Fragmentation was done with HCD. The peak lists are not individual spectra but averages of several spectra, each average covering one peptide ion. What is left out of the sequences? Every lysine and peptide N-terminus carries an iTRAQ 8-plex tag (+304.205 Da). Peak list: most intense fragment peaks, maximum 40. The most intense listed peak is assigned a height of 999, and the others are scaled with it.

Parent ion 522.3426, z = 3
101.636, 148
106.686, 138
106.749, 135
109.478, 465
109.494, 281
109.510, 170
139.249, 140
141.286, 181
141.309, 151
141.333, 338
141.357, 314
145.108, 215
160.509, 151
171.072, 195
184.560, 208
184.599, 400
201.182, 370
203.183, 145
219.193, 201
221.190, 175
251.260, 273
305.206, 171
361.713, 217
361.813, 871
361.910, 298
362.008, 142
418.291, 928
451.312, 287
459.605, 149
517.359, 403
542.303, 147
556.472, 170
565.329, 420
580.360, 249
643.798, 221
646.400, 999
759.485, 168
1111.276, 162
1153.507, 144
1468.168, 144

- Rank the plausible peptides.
  IVEILLEK, 99%

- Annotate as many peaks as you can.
  305.206 is whole tag | 418.291 is b1 | 451.312 is y1 | 517.359 is b2 | 580.360 is y2 | 646.400 is b3 | 759.485 is b4